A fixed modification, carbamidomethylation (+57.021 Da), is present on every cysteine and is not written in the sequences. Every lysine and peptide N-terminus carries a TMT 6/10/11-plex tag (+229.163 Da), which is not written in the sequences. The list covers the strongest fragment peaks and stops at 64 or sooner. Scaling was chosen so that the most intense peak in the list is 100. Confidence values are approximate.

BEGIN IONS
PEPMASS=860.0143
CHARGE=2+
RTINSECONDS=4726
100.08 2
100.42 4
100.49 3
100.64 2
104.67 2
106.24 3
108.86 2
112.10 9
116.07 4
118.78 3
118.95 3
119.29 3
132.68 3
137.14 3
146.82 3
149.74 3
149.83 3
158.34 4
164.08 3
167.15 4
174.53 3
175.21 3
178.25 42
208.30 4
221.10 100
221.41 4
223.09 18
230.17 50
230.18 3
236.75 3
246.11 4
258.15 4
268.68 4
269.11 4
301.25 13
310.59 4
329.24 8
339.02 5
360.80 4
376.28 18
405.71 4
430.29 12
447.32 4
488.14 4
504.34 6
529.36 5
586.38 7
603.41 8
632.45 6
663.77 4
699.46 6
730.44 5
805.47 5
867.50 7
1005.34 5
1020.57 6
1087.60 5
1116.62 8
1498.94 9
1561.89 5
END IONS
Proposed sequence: VTVGLSQSDVQK
Assignment confidence: 99%
Modified residues: only the fixed ones
Chemical formula: C69[13C]8H133N17[15N]2O24
Theoretical neutral mass: 1717.9980 Da
Share of listed intensity explained: 32%
Cleavages seen: 9 of 11
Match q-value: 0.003
Protein match: Efflux transporter, RND family, MFP subunit (Dhaf_3233, B8G1J9)
Location: 209-220
Organism: Desulfitobacterium hafniense
Observed mass: 1718.014 Da
Ions assigned: tag ion (230.17); y1 (376.28); a1 (301.25); b2 (430.29); y3 (603.41); b9 (1116.62); b1 (329.24); b4 (586.38); b5 (699.46); y7 (1020.57); y2 (504.34); y5 (805.47); b3 (529.36); internal TVG (258.15)

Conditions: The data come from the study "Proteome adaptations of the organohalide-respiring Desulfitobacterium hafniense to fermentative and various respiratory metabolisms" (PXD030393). Sample origin: Desulfitobacterium hafniense DCB-2. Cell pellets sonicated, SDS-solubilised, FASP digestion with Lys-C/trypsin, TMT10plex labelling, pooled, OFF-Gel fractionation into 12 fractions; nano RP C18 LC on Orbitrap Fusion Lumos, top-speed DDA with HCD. Conditions of this sample: strain: DCB-2; material: cells; extract: OFF-Gel peptide fraction; fraction: 06. The proteins had been digested by trypsin. Acquisition details: instrument Orbitrap Fusion Lumos, fragmentation HCD.